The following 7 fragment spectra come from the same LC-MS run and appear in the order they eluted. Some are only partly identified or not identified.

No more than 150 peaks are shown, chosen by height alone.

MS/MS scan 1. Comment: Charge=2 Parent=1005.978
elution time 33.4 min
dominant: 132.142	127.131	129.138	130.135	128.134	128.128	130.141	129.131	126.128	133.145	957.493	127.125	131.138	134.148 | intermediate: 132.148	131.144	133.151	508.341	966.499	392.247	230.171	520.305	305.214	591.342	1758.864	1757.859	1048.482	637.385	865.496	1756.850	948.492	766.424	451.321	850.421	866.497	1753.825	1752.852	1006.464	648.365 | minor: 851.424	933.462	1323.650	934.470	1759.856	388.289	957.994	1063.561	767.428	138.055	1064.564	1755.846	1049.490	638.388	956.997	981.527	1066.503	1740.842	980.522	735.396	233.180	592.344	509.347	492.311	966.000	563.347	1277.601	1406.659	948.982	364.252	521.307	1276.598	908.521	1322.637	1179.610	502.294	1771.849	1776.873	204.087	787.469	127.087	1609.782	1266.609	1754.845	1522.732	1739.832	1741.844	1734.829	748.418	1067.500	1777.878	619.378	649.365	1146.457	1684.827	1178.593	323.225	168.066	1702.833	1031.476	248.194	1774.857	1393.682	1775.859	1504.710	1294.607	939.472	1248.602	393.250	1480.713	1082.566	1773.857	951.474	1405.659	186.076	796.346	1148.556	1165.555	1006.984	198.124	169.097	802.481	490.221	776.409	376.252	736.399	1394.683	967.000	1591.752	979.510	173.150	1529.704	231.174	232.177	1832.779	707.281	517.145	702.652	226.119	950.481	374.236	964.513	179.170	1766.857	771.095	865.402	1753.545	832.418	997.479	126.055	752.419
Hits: {"(+304.21)-SQAGSDT(+79.97)DVEEGK(+304.21)": 0.99}
Modified residues: a TMTpro tag on the N-terminus, phosphorylation on T7 and a TMTpro tag on K13
Bond coverage: 12 of 12
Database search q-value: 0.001
Organism: Homo sapiens
Specificity: one end was not made by the enzyme
Assignments: tag reporter = 132.142; tag reporter = 127.131; tag reporter = 129.138; tag reporter = 130.135; tag reporter = 128.134; tag reporter = 128.128; tag reporter = 130.141; tag reporter = 129.131; tag reporter = 126.128; tag reporter = 133.145; tag reporter = 127.125; tag reporter = 131.138; tag reporter = 134.148; tag reporter = 132.148; tag reporter = 131.144; tag reporter = 133.151; y2 = 508.341; b1 = 392.247; b2 = 520.305; tag ion = 305.214; b3 = 591.342; b8-H3PO4 = 1048.482; y3 = 637.385; y5 = 865.496; y4 = 766.424; y1 = 451.321; b6 = 850.421; y5 M+1 = 866.497; b4 = 648.365; b6 M+1 = 851.424; b7-H3PO4 = 933.462; b7-H3PO4 M+1 = 934.470; y7-H3PO4 = 1063.561; y4 M+1 = 767.428; y7-H3PO4 M+1 = 1064.564; b8-H3PO4 M+1 = 1049.490; y3 M+1 = 638.388; precursor-H3PO4++ = 956.997; y6 M+1 = 981.527; y6 = 980.522; b5 = 735.396; b3 M+1 = 592.344; y2 M+1 = 509.347; a2 = 492.311; a3 = 563.347; b10-H3PO4 M+1 = 1277.601; a1 = 364.252; b2 M+1 = 521.307; b10-H3PO4 = 1276.598; y10-H3PO4 = 1322.637; b2-H2O = 502.294; y4-H2O = 748.418; y3-H2O = 619.378; b4 M+1 = 649.365; b8 = 1146.457; y8-H3PO4 = 1178.593; y11-H3PO4 = 1393.682; b1 M+1 = 393.250; b5 M+1 = 736.399; y11-H3PO4 M+1 = 1394.683; b6-H2O = 832.418

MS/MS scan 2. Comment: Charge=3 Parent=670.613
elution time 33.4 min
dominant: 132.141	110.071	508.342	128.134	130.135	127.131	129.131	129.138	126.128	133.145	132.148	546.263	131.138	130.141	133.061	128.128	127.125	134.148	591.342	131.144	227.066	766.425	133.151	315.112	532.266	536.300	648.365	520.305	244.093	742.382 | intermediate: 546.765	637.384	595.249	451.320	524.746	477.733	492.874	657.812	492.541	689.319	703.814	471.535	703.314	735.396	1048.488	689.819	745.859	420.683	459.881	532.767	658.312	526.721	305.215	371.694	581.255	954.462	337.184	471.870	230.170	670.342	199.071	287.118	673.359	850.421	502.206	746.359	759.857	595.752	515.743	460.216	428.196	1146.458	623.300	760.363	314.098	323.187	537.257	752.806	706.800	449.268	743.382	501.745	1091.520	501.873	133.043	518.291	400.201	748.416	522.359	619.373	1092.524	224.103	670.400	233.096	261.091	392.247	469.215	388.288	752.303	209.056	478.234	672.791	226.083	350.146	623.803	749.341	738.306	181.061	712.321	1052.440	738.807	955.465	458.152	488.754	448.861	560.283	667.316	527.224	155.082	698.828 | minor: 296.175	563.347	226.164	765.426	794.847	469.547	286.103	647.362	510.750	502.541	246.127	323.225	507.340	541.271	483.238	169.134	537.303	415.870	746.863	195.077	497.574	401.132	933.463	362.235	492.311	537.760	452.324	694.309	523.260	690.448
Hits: {"(+304.21)-GSSHS(+79.97)PDHPGC(+57.02)LMEN via the M+1 peak": 0.98}
Modified residues: a TMTpro tag on the N-terminus, phosphorylation on S5 and carbamidomethylation on C11
Bond coverage: 9 of 14
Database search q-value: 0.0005
Organism: Homo sapiens
Assignments: tag reporter = 132.141; H immonium = 110.071; tag reporter = 128.134; tag reporter = 130.135; tag reporter = 127.131; tag reporter = 129.131; tag reporter = 129.138; tag reporter = 126.128; tag reporter = 133.145; tag reporter = 132.148; b8-H3PO4++ = 546.263; tag reporter = 131.138; tag reporter = 130.141; tag reporter = 128.128; tag reporter = 127.125; tag reporter = 134.148; tag reporter = 131.144; tag reporter = 133.151; int(PGC(+57.02)) = 315.112; b3 = 536.300; y2-H2O = 244.093; b5-H3PO4 = 742.382; b8-H3PO4++ M+1 = 546.765; b8++ = 595.249; b7-H3PO4++ = 477.733; b11-H3PO4++ M+1 = 703.814; b11-H3PO4++ = 703.314; b5++ = 420.683; b7++ = 526.721; tag ion = 305.215; b5-H3PO4++ = 371.694; b7-H3PO4 = 954.462; b4++ = 337.184; b4 = 673.359; b12-H3PO4++ = 759.857; b8++ M+1 = 595.752; int(PGC(+57.02)L) = 428.196; b10-H3PO4++ = 623.300; b12-H3PO4++ M+1 = 760.363; b11++ M+1 = 752.806; b2 = 449.268; b5-H3PO4 M+1 = 743.382; b8-H3PO4 = 1091.520; C(cam) immonium = 133.043; b3-H2O = 518.291; b8-H3PO4 M+1 = 1092.524; b6++ = 469.215; b11++ = 752.303; b7-H3PO4++ M+1 = 478.234; int(PDH) = 350.146; b10-H3PO4++ M+1 = 623.803; b7 = 1052.440; b7-H3PO4 M+1 = 955.465; b7++ M+1 = 527.224; b3 M+1 = 537.303; b1 = 362.235

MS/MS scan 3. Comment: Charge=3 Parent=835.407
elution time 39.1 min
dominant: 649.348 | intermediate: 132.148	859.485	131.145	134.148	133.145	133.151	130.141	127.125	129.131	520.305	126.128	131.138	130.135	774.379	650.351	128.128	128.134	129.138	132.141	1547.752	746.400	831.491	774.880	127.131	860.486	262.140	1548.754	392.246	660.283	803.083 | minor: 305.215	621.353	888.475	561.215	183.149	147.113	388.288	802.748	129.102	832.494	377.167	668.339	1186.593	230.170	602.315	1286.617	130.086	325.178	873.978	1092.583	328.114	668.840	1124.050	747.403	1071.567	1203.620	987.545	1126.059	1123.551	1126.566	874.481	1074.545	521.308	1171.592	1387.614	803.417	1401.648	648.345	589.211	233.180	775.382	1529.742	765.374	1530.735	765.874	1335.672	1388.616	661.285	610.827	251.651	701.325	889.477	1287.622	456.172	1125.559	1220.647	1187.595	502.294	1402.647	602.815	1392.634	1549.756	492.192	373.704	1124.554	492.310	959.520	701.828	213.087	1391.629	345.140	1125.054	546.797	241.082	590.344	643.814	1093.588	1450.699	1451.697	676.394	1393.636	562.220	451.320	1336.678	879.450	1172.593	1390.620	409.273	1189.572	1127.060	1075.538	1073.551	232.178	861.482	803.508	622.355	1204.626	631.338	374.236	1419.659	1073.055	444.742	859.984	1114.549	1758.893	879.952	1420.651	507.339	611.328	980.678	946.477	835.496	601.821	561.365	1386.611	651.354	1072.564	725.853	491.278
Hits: unknown

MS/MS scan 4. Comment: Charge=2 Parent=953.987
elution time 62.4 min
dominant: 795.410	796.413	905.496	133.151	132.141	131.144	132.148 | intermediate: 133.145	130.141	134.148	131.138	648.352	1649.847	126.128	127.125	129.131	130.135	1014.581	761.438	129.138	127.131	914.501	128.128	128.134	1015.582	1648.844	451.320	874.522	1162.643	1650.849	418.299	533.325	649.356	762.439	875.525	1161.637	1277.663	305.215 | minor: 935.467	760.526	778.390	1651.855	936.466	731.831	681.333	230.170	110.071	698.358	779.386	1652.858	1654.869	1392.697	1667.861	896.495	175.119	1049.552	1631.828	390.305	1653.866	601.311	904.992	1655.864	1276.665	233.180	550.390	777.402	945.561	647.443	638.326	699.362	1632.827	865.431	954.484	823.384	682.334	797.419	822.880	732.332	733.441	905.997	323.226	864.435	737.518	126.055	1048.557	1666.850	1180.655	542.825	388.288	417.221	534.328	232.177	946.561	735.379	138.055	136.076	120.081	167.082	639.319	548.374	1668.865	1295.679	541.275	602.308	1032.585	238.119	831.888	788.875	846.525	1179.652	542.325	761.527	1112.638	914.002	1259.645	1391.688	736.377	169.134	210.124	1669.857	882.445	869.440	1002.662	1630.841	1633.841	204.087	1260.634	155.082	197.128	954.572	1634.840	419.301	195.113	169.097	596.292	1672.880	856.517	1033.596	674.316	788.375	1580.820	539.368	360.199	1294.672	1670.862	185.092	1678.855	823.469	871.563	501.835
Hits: {"(+304.21)-LDDLLAS(+79.97)PPPSGGGAR": 0.99}
Modified residues: a TMTpro tag on the N-terminus and phosphorylation on S7
Bond coverage: 12 of 15
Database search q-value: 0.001
Organism: Homo sapiens
Specificity: one end was not made by the enzyme
Assignments: y9 = 795.410; y9 M+1 = 796.413; tag reporter = 133.151; tag reporter = 132.141; tag reporter = 131.144; tag reporter = 132.148; tag reporter = 133.145; tag reporter = 130.141; tag reporter = 134.148; tag reporter = 131.138; b3 = 648.352; tag reporter = 126.128; tag reporter = 127.125; tag reporter = 129.131; tag reporter = 130.135; b7-H3PO4 = 1014.581; b4 = 761.438; tag reporter = 129.138; tag reporter = 127.131; tag reporter = 128.128; tag reporter = 128.134; b7-H3PO4 M+1 = 1015.582; b5 = 874.522; b1 = 418.299; b2 = 533.325; b3 M+1 = 649.356; b4 M+1 = 762.439; b5 M+1 = 875.525; y13-H3PO4 = 1161.637; tag ion = 305.215; y11-H3PO4 = 935.467; y9-NH3 = 778.390; y11-H3PO4 M+1 = 936.466; y8-NH3 = 681.333; y8 = 698.358; y1 = 175.119; a1 = 390.305; y7 = 601.311; precursor-H3PO4++ = 904.992; y14-H3PO4 = 1276.665; y9-H2O = 777.402; b6 = 945.561; y8 M+1 = 699.362; y8-NH3 M+1 = 682.334; y9 M+2 = 797.419; a4 = 733.441; y10-H3PO4 = 864.435; y12-H3PO4 = 1048.557; y5 = 417.221; b2 M+1 = 534.328; b6 M+1 = 946.561; int(PS-H2O) = 167.082; a5 = 846.525; y15-H3PO4 = 1391.688; b1 M+1 = 419.301; int(PP) = 195.113; b5-H2O = 856.517; y4 = 360.199; int(PS) = 185.092

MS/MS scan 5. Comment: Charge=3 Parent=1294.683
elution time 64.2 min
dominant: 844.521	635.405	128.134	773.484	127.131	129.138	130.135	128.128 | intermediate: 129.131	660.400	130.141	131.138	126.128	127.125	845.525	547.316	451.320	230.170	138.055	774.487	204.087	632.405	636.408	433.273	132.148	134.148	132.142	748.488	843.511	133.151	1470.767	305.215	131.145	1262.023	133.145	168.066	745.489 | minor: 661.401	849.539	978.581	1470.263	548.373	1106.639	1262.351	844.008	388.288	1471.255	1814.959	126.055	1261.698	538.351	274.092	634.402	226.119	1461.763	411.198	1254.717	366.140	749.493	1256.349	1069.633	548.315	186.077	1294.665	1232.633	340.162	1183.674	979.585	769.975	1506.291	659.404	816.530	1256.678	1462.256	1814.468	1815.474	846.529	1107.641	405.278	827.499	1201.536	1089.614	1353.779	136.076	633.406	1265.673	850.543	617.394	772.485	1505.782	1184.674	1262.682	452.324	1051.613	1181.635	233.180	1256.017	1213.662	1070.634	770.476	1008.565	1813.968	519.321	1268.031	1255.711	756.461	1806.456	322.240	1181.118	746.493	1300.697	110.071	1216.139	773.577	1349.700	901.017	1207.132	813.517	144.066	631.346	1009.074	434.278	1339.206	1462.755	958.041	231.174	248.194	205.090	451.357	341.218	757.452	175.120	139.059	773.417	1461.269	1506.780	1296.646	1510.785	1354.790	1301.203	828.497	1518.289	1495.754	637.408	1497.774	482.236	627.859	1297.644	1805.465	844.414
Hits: {"(+304.21)-QNLLAPQNAVS(+79.97)SEETNDFK(+304.21)QETLPSK(+304.21) via the M+1 peak": 0.75, "(+304.21)-QNLLAPQNAVSS(+79.97)EETNDFK(+304.21)QETLPSK(+304.21) via the M+1 peak": 0.20}
Same sequence; the site is what is uncertain.
Organism: Homo sapiens
Assignments, assuming the first: b5 = 844.521; y3 = 635.405; tag reporter = 128.134; b4 = 773.484; tag reporter = 127.131; tag reporter = 129.138; tag reporter = 130.135; tag reporter = 128.128; tag reporter = 129.131; b3 = 660.400; tag reporter = 130.141; tag reporter = 131.138; tag reporter = 126.128; tag reporter = 127.125; b5 M+1 = 845.525; b2 = 547.316; y1 = 451.320; b4 M+1 = 774.487; a3 = 632.405; y3 M+1 = 636.408; b1 = 433.273; tag reporter = 132.148; tag reporter = 134.148; tag reporter = 132.142; y4 = 748.488; y9++ = 843.511; tag reporter = 133.151; y21-H3PO4++ M+1 = 1470.767; tag ion = 305.215; tag reporter = 131.145; tag reporter = 133.145; a4 = 745.489; b3 M+1 = 661.401; y5 = 849.539; y6 = 978.581; y21-H3PO4++ = 1470.263; y7 = 1106.639; y9++ M+1 = 844.008; y2 = 538.351; int(PQ) = 226.119; int(APQN) = 411.198; b9 = 1254.717; y4 M+1 = 749.493; b7 = 1069.633; b2 M+1 = 548.315; int(PQN) = 340.162; b8 = 1183.674; y6 M+1 = 979.585; y8++ = 769.975; y22-H3PO4++ M+1 = 1506.291; a5 = 816.530; b5 M+2 = 846.529; y7 M+1 = 1107.641; a1 = 405.278; b5-NH3 = 827.499; y7-NH3 = 1089.614; b10 = 1353.779; a3 M+1 = 633.406; y5 M+1 = 850.543; y3-H2O = 617.394; y22-H3PO4++ = 1505.782; b8 M+1 = 1184.674; y1 M+1 = 452.324; b7-H2O = 1051.613; b7 M+1 = 1070.634; y8++ M+1 = 770.476; y12++ = 1008.565; a2 = 519.321; b9 M+1 = 1255.711; b4-NH3 = 756.461; y15++ = 1181.118; a4 M+1 = 746.493; y18-H3PO4++ = 1300.697; y10++ = 901.017; y12++ M+1 = 1009.074; b1 M+1 = 434.278; b19-H3PO4++ = 1339.206; y11++ = 958.041; int(NLL) = 341.218; y22-H3PO4++ M+2 = 1506.780; b10 M+1 = 1354.790; y18-H3PO4++ M+1 = 1301.203; b5-NH3 M+1 = 828.497; b22-H3PO4++ = 1518.289; y3 M+2 = 637.408

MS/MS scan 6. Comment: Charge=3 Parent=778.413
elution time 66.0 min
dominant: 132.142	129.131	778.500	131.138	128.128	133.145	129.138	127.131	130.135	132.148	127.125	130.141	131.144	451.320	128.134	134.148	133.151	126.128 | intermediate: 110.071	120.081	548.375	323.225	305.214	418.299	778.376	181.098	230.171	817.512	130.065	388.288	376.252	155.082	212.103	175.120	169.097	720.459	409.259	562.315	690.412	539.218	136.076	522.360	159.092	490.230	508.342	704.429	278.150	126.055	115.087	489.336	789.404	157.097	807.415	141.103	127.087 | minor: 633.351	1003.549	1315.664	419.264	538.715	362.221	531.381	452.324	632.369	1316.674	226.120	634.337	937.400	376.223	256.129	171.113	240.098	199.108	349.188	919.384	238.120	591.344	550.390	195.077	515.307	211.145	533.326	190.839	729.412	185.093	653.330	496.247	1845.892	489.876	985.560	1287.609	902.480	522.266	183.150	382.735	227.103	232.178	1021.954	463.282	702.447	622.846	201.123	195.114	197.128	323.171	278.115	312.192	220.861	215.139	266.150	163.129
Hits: {"(+304.21)-ADAASSLTVDVT(+79.97)PPTAK(+304.21) via the M+1 peak": 0.55, "(+304.21)-ADAASSLT(+79.97)VDVTPPTAK(+304.21) via the M+1 peak": 0.30, "(+304.21)-ADAAS(+79.97)SLTVDVTPPTAK(+304.21) via the M+1 peak": 0.05}
Same sequence; the site is what is uncertain.
Organism: Homo sapiens
Assignments, assuming the first: tag reporter = 132.142; tag reporter = 129.131; tag reporter = 131.138; tag reporter = 128.128; tag reporter = 133.145; tag reporter = 129.138; tag reporter = 127.131; tag reporter = 130.135; tag reporter = 132.148; tag reporter = 127.125; tag reporter = 130.141; tag reporter = 131.144; y1 = 451.320; tag reporter = 128.134; tag reporter = 134.148; tag reporter = 133.151; tag reporter = 126.128; tag ion = 305.214; y5 = 817.512; b1 = 376.252; y4 = 720.459; y5++ = 409.259; b3 = 562.315; y2 = 522.360; b6-H2O = 789.404; b6 = 807.415; b4 = 633.351; b8-H2O = 1003.549; y1 M+1 = 452.324; a2 = 463.282; y4-H2O = 702.447

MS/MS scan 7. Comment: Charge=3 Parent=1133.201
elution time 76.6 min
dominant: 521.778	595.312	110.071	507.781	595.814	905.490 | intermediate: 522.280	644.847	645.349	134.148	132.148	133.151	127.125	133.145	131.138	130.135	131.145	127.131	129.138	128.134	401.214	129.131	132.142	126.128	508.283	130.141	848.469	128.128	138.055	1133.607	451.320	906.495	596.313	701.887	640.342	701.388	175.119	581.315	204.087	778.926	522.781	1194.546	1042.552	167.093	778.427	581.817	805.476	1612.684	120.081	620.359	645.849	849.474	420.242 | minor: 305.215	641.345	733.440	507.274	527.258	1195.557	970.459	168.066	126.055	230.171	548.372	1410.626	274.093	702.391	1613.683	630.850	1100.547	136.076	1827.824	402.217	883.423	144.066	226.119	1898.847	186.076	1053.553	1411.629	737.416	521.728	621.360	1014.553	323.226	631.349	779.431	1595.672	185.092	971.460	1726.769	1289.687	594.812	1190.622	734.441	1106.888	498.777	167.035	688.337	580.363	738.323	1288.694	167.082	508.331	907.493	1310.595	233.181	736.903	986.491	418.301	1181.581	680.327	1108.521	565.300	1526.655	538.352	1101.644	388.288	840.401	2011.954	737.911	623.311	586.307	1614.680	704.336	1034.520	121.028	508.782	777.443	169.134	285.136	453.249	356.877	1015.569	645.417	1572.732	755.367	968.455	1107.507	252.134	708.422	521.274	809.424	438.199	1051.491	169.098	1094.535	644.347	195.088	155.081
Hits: {"(+304.21)-DSLLDGHFVLATLSDTDSHSQDLGS(+79.97)PER via the M+1 peak": 0.99}
Modified residues: a TMTpro tag on the N-terminus and phosphorylation on S25
Bond coverage: 14 of 27
Organism: Homo sapiens
Assignments: b7++ = 521.778; b8++ = 595.312; H immonium = 110.071; b8++ M+1 = 595.814; b6 = 905.490; b7++ M+1 = 522.280; b9++ = 644.847; b9++ M+1 = 645.349; tag reporter = 134.148; tag reporter = 132.148; tag reporter = 133.151; tag reporter = 127.125; tag reporter = 133.145; tag reporter = 131.138; tag reporter = 130.135; tag reporter = 131.145; tag reporter = 127.131; tag reporter = 129.138; tag reporter = 128.134; y3 = 401.214; tag reporter = 129.131; tag reporter = 132.142; tag reporter = 126.128; tag reporter = 130.141; b5 = 848.469; tag reporter = 128.128; b6 M+1 = 906.495; b8++ M+2 = 596.313; b10++ M+1 = 701.887; y6-H3PO4 = 640.342; b10++ = 701.388; y1 = 175.119; b12-H2O++ M+1 = 778.926; b7++ M+2 = 522.781; y11-H3PO4 = 1194.546; b7 = 1042.552; int(GH-CO) = 167.093; b12-H2O++ = 778.427; y15-H3PO4 = 1612.684; F immonium = 120.081; b3 = 620.359; b9++ M+2 = 645.849; b5 M+1 = 849.474; b1 = 420.242; tag ion = 305.215; y6-H3PO4 M+1 = 641.345; b4 = 733.440; b2 = 507.274; y5-H3PO4 = 527.258; y11-H3PO4 M+1 = 1195.557; y9-H3PO4 = 970.459; y13-H3PO4 = 1410.626; b10++ M+2 = 702.391; y15-H3PO4 M+1 = 1613.683; y3 M+1 = 402.217; y8-H3PO4 = 883.423; y13-H3PO4 M+1 = 1411.629; b3 M+1 = 621.360; a7 = 1014.553; b12-H2O++ M+2 = 779.431; y9-H3PO4 M+1 = 971.460; b9 M+1 = 1289.687; b4 M+1 = 734.441; y6 = 738.323; b9 = 1288.694; b6 M+2 = 907.493; b11++ = 736.903; b8-H2O++ = 586.307; y15-H3PO4 M+2 = 1614.680; int(HF) = 285.136; y7-H3PO4 = 755.367; int(GH) = 195.088

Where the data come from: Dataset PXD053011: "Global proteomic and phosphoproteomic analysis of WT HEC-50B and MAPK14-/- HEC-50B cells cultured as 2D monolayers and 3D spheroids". Sample: Homo sapiens. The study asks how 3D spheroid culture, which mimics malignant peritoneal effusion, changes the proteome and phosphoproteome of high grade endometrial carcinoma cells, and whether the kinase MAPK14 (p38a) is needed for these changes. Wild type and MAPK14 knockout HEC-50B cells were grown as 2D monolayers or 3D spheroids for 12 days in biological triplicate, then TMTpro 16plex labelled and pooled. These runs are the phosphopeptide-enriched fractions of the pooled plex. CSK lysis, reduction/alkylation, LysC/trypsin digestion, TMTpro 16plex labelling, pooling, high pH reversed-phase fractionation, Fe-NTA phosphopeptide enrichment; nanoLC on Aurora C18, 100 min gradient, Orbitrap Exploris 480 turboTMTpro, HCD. Sample details: strain: HEC-50B; material: cells; time: 12 days culture; extract: phosphopeptides (Fe-NTA enrichment); mixed conditions: wild type and MAPK14 knockout, 2D monolayer and 3D spheroid; fraction: 4. enzyme=trypsin. How were the spectra acquired? On Orbitrap Exploris 480, using HCD.